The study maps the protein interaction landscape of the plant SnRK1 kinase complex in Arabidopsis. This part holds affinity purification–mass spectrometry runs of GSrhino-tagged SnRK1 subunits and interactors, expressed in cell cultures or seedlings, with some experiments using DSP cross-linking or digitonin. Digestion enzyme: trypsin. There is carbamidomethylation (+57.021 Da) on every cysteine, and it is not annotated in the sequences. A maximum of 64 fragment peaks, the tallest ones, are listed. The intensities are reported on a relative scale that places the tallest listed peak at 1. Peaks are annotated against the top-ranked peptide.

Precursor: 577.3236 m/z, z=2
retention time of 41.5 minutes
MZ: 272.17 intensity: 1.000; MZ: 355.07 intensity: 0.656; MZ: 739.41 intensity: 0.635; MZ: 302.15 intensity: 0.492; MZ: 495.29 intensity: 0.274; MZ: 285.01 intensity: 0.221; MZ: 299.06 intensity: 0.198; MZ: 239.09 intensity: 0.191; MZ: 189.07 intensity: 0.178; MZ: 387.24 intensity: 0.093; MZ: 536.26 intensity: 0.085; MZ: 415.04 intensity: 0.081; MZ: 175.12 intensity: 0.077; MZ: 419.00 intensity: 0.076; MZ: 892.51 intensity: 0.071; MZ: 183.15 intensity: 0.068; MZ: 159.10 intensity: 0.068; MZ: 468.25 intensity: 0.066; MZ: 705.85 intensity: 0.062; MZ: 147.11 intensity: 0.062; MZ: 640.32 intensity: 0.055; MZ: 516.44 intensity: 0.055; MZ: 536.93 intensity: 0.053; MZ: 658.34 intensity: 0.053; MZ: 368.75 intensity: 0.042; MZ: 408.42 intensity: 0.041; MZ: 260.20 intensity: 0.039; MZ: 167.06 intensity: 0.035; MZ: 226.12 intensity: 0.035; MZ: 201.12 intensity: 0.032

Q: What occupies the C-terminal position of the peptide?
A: Arginine, written R.

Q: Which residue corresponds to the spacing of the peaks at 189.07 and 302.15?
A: The gap equals 113.08 and corresponds to leucine or isoleucine (L/I), which has a residue mass of 113.08.

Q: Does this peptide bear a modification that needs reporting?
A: None to report.

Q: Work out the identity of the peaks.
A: 175.12 is y1 | 189.07 is b2 | 272.17 is y2 | 302.15 is b3 | 468.25 is internal PIAAD | 739.41 is y7

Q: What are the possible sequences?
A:
- MGLIPIAADPR: 0.99

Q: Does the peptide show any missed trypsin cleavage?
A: It has none.